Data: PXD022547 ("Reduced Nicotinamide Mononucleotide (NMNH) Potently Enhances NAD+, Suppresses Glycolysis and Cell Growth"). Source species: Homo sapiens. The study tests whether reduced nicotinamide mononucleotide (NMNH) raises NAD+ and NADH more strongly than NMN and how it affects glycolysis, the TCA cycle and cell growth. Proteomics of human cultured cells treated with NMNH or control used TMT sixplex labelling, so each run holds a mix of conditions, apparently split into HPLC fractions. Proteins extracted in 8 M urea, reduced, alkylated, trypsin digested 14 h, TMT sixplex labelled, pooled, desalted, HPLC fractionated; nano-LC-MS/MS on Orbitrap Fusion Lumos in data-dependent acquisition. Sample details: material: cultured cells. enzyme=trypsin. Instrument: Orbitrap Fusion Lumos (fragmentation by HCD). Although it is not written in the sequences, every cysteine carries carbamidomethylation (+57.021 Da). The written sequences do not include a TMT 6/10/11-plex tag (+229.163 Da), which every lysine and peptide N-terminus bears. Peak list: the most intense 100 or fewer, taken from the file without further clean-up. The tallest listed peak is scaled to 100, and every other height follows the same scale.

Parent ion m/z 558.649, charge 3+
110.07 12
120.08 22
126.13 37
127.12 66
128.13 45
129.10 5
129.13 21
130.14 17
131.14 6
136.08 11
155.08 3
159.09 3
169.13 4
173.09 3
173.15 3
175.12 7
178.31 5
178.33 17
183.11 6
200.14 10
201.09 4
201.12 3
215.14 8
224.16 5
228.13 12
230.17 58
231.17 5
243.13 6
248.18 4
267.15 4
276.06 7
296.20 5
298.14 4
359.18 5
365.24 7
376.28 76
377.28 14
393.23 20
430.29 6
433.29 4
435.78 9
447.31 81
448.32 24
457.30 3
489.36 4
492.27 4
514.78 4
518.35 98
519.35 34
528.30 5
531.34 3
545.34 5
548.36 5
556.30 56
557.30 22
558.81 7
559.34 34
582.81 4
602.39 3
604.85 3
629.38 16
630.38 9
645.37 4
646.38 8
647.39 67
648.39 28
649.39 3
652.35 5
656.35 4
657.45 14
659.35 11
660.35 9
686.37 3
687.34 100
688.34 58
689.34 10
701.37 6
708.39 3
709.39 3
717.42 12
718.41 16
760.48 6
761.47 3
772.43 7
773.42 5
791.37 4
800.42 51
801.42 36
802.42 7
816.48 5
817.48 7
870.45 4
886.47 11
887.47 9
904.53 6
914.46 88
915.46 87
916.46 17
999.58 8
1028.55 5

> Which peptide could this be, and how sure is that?
YYMLNIEAAK (0.99)

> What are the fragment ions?
126.13 tag reporter, 127.12 tag reporter, 128.13 tag reporter, 129.13 tag reporter, 130.14 tag reporter, 131.14 tag reporter, 136.08 immonium Y, 173.09 int EA-CO, 200.14 int LN-CO, 201.09 int EA, 215.14 int IE-CO, 224.16 y2^2, 228.13 int LN, 230.17 tag ion, 231.17 tag ion 13C, 243.13 int IE, 359.18 int MLN, 365.24 a1, 376.28 y1, 377.28 y1 13C, 393.23 b1, 430.29 y2-NH3, 447.31 y2, 448.32 y2 13C, 518.35 y3, 519.35 y3 13C, 528.30 a2, 556.30 b2, 557.30 b2 13C, 629.38 y4-H2O, 630.38 y4-H2O 13C, 647.39 y4, 648.39 y4 13C, 659.35 a3, 660.35 a3 13C, 687.34 b3, 688.34 b3 13C, 689.34 b3 13C2, 760.48 y5, 772.43 a4, 800.42 b4, 801.42 b4 13C, 802.42 b4 13C2, 886.47 a5, 887.47 a5 13C, 914.46 b5, 915.46 b5 13C, 916.46 b5 13C2

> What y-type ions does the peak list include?
y1, y2, y3, y4 and y5.

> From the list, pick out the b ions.
b1, b2, b3, b4 and b5.

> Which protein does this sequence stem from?
Sorting nexin-5 (SNX5, Q9Y5X3), residues 297 to 306.

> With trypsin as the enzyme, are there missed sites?
No site was missed.